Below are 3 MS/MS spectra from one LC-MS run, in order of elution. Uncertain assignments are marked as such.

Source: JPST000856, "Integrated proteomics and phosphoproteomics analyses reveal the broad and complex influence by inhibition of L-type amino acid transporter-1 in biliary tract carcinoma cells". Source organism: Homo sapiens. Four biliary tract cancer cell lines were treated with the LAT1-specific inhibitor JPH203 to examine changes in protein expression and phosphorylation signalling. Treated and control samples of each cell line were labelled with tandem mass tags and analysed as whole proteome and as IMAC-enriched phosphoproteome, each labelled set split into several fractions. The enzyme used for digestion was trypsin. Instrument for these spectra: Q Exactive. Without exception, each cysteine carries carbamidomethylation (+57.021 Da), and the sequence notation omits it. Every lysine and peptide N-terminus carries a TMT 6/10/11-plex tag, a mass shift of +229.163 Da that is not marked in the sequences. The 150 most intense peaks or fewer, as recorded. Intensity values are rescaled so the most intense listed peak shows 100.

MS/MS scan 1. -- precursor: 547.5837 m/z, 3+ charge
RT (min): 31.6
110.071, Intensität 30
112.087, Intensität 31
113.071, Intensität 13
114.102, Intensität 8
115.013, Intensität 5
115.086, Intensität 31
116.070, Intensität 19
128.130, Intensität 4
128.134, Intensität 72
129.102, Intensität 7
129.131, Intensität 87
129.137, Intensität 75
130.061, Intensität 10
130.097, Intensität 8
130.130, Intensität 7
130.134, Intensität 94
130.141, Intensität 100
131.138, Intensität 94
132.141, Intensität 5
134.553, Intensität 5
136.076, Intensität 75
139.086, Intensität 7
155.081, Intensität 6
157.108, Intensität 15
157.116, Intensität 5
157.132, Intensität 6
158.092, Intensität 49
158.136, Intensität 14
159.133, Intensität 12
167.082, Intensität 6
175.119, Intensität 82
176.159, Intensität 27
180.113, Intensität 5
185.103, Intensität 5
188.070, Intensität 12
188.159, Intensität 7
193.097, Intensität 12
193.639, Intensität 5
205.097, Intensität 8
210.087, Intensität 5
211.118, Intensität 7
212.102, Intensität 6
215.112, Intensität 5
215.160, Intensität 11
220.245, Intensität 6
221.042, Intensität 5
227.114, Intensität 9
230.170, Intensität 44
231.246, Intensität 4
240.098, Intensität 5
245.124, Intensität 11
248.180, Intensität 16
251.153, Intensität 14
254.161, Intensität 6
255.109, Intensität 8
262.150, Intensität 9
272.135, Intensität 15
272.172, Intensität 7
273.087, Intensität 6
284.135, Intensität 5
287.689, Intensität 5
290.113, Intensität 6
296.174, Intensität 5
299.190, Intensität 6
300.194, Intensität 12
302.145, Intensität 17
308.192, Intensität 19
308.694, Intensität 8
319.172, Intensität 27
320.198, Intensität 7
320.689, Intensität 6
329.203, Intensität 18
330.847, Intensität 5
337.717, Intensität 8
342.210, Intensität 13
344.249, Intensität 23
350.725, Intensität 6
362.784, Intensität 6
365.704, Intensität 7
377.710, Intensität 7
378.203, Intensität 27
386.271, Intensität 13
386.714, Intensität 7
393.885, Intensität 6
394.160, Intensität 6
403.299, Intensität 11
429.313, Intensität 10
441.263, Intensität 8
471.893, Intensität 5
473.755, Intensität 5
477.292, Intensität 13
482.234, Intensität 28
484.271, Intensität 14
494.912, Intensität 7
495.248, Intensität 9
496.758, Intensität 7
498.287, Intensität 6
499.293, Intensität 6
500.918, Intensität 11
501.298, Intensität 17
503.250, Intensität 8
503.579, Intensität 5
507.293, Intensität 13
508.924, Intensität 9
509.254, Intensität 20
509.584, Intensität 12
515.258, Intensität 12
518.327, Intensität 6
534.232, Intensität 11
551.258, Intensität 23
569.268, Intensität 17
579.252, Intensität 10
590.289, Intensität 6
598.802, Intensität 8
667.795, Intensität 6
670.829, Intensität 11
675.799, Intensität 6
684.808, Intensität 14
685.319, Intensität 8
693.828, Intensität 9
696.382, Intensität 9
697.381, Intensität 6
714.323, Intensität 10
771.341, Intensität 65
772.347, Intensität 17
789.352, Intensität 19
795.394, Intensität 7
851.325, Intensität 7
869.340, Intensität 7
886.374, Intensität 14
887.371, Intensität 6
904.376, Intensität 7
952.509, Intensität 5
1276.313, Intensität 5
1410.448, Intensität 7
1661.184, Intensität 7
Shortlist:
  RDRDGYS(ph)YGSR: very strong, 99%
Theoretical neutral mass: 1639.7307 Da; Precursor mass error: -0.9 ppm; Source protein: Serine/arginine-rich splicing factor 6 (SRSF6, Q13247); Neutral mass: 1639.729 Da
Ions assigned:
* 175.119 = y1 +R
* 262.150 = y2 +S
* 319.172 = y3 +G
* 482.234 = y4 +Y
* 386.271 = b1 +R
* 193.639 = b1++
* 501.298 = b2 +D
* 251.153 = b2++
* 329.203 = b3++ +R
* 386.714 = b4++ +D
* 496.758 = b6++ +GY
* 157.108 = y1-H2O
* 158.092 = y1-NH3
* 245.124 = y2-NH3
* 302.145 = y3-NH3
* 551.258 = y5-H3PO4
* 714.323 = y6-H3PO4
* 771.341 = y7-H3PO4
* 886.374 = y8-H3PO4
* 579.252 = y10-H3PO4++
* 484.271 = b2-NH3
* 320.198 = b3-H2O++
* 320.689 = b3-NH3++
* 377.710 = b4-H2O++
* 378.203 = b4-NH3++
* 272.135 = internal DR
* 112.087 = immonium R-NH3
* 136.076 = immonium Y
* 230.170 = whole tag
* 128.130 = tag reporter
* 128.134 = tag reporter
* 129.131 = tag reporter
* 129.137 = tag reporter
* 130.130 = tag reporter
* 130.134 = tag reporter
* 130.141 = tag reporter
* 131.138 = tag reporter
* 132.141 = tag reporter isotope
* 772.347 = y7-H3PO4 isotope
* 887.371 = y8-H3PO4 isotope

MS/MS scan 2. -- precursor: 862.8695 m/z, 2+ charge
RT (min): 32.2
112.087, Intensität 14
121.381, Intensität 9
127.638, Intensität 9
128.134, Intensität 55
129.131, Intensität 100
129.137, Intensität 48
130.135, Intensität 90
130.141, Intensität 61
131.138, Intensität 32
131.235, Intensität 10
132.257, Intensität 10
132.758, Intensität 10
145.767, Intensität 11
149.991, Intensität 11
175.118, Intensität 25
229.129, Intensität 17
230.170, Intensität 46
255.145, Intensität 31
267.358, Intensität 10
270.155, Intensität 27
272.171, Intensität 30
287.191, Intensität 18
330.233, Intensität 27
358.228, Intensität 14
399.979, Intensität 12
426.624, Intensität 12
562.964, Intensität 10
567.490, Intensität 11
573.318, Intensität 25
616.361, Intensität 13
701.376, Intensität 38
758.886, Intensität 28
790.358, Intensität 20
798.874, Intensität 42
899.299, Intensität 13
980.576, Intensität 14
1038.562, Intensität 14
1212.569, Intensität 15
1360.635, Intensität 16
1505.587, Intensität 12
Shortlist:
  GASQAGM(ox)T(ph)GYGM(ox)PR: moderate, 80%
  GASQAGM(ox)TGY(ph)GM(ox)PR: very weak, 10%
The fragments leave the site open.
Neutral mass: 1723.724 Da
Ions assigned for the first candidate:
* 175.118 = y1 +R
* 272.171 = y2 +P
* 287.191 = b1 +G
* 358.228 = b2 +A
* 573.318 = b4 +SQ
* 701.376 = b6 +AG
* 255.145 = y2-NH3
* 330.233 = a2
* 112.087 = immonium R-NH3
* 230.170 = whole tag
* 128.134 = tag reporter
* 129.131 = tag reporter
* 129.137 = tag reporter
* 130.135 = tag reporter
* 130.141 = tag reporter
* 131.138 = tag reporter

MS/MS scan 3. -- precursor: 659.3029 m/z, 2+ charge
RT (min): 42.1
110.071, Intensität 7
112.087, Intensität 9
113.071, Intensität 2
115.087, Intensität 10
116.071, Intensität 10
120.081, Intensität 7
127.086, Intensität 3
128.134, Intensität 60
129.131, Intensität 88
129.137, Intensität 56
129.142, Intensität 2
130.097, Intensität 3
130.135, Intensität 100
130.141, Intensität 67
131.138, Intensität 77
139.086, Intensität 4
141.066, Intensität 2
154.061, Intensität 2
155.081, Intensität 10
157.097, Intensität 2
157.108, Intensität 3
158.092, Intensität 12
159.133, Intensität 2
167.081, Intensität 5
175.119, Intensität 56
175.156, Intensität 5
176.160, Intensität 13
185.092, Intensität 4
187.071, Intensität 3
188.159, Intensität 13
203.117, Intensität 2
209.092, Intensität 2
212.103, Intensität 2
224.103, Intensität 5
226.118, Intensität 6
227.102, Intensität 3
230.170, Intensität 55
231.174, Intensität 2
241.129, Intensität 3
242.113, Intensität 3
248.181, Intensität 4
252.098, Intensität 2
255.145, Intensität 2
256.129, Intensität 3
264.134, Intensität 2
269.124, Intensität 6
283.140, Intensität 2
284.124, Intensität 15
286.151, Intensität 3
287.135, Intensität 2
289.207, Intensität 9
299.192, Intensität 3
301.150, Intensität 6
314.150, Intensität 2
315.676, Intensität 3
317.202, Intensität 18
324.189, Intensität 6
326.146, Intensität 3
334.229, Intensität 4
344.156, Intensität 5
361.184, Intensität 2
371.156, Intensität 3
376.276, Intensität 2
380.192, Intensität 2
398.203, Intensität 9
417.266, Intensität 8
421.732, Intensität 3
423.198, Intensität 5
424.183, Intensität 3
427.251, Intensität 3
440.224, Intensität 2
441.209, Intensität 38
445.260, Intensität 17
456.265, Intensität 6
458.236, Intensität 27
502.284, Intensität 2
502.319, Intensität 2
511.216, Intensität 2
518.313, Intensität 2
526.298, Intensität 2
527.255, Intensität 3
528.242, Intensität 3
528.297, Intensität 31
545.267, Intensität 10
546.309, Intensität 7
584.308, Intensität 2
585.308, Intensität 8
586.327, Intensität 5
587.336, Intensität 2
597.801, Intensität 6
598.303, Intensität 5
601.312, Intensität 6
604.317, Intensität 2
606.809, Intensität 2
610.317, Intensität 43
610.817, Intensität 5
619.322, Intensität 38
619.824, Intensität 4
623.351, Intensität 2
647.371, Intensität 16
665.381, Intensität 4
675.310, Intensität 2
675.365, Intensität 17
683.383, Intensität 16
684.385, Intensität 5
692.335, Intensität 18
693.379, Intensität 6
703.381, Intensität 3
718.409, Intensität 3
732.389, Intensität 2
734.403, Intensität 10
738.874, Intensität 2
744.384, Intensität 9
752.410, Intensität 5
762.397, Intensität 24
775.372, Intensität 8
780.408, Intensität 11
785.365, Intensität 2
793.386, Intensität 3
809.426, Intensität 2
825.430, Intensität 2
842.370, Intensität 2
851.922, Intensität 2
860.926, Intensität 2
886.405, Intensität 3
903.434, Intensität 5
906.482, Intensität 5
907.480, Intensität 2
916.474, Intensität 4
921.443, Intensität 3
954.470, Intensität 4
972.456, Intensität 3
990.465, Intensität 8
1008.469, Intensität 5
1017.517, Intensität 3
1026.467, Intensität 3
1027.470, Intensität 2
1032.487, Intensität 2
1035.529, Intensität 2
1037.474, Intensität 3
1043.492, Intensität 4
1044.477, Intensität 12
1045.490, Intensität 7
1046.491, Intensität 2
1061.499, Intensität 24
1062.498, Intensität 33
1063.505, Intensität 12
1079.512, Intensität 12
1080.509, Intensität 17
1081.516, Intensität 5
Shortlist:
  SQT(ph)FSPGER: moderate, 80%
  SQTFS(ph)PGER: very weak, 20%
The fragments leave the site open.
Source protein: Protein WWC2 (WWC2, Q6AWC2); Neutral mass: 1316.591 Da
Ions assigned for the first candidate:
* 175.119 = y1 +R
* 361.184 = y3 +GE
* 458.236 = y4 +P
* 545.267 = y5 +S
* 692.335 = y6 +F
* 317.202 = b1 +S
* 445.260 = b2 +Q
* 157.108 = y1-H2O
* 158.092 = y1-NH3
* 286.151 = y2-H2O
* 287.135 = y2-NH3
* 344.156 = y3-NH3
* 440.224 = y4-H2O
* 441.209 = y4-NH3
* 527.255 = y5-H2O
* 528.242 = y5-NH3
* 264.134 = y5-H2O++
* 675.310 = y6-NH3
* 775.372 = y7-H3PO4
* 903.434 = y8-H3PO4
* 427.251 = b2-H2O
* 528.297 = b3-H3PO4
* 675.365 = b4-H3PO4
* 762.397 = b5-H3PO4
* 842.370 = b5-H2O
* 916.474 = b7-H3PO4
* 289.207 = a1
* 417.266 = a2
* 610.317 = p-H3PO4++
* 224.103 = internal SPG-H2O
* 242.113 = internal SPG
* 284.124 = internal PGE
* 371.156 = internal SPGE
* 112.087 = immonium R-NH3
* 120.081 = immonium F
* 230.170 = whole tag
* 128.134 = tag reporter
* 129.131 = tag reporter
* 129.137 = tag reporter
* 129.142 = tag reporter
* 130.135 = tag reporter
* 130.141 = tag reporter
* 131.138 = tag reporter
* 231.174 = whole tag isotope
* 610.817 = p-H3PO4++ isotope